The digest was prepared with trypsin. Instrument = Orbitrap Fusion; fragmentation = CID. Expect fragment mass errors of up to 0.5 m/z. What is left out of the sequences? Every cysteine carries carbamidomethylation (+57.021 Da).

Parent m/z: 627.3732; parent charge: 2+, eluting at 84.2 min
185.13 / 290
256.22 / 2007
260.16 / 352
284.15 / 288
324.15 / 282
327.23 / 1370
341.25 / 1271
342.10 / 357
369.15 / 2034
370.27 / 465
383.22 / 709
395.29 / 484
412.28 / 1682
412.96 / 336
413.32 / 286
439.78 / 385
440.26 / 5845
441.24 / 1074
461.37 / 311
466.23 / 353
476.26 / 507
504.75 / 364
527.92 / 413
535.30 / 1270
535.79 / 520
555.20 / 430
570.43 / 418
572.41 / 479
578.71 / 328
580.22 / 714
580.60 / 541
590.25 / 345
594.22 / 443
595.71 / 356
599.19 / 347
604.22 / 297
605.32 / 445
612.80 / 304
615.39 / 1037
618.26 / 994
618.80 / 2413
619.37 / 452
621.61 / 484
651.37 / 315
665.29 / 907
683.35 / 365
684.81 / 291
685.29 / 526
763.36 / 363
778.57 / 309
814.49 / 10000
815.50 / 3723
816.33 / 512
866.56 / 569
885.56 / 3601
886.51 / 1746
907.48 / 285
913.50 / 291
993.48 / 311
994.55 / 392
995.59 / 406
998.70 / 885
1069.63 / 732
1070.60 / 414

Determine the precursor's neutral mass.
By the relation M = (m/z − 1.00728) × 2, M is 1252.732 Da.

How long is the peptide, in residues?
A total of 12 residues.

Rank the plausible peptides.
  LAALAPLQTDLK: 99%

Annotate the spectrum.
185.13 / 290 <b2>
256.22 / 2007 <b3>
260.16 / 352 <y2>
284.15 / 288 <n/a>
324.15 / 282 <n/a>
327.23 / 1370 <n/a>
341.25 / 1271 <a4>
342.10 / 357 <n/a>
369.15 / 2034 <b4>
370.27 / 465 <b4 isotope>
383.22 / 709 <n/a>
395.29 / 484 <n/a>
412.28 / 1682 <a5>
412.96 / 336 <n/a>
413.32 / 286 <n/a>
439.78 / 385 <n/a>
440.26 / 5845 <b5>
441.24 / 1074 <b5 isotope>
461.37 / 311 <n/a>
466.23 / 353 <n/a>
476.26 / 507 <y4>
504.75 / 364 <n/a>
527.92 / 413 <n/a>
535.30 / 1270 <y10(2+)>
535.79 / 520 <n/a>
555.20 / 430 <n/a>
570.43 / 418 <n/a>
572.41 / 479 <n/a>
578.71 / 328 <n/a>
580.22 / 714 <n/a>
580.60 / 541 <n/a>
590.25 / 345 <n/a>
594.22 / 443 <n/a>
595.71 / 356 <n/a>
599.19 / 347 <n/a>
604.22 / 297 <y5>
605.32 / 445 <n/a>
612.80 / 304 <n/a>
615.39 / 1037 <n/a>
618.26 / 994 <prec-18(2+)>
618.80 / 2413 <n/a>
619.37 / 452 <n/a>
621.61 / 484 <n/a>
651.37 / 315 <n/a>
665.29 / 907 <n/a>
683.35 / 365 <n/a>
684.81 / 291 <n/a>
685.29 / 526 <n/a>
763.36 / 363 <n/a>
778.57 / 309 <b8>
814.49 / 10000 <y7>
815.50 / 3723 <y7 isotope>
816.33 / 512 <n/a>
866.56 / 569 <n/a>
885.56 / 3601 <y8>
886.51 / 1746 <y8 isotope>
907.48 / 285 <n/a>
913.50 / 291 <n/a>
993.48 / 311 <n/a>
994.55 / 392 <b10>
995.59 / 406 <n/a>
998.70 / 885 <y9>
1069.63 / 732 <y10>
1070.60 / 414 <y10 isotope>

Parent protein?
Uncharacterized protein (AB1Y20_019156, A0AB34JUC1), residues 32 to 43.

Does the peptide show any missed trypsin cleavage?
Missed cleavages: none.

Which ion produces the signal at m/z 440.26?
m/z 440.26: b5, the first 5 residues (LAALA), charge 1+.

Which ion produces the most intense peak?
The ion at m/z 814.49 is y7, corresponding to the last 7 residues (PLQTDLK), charge 1+.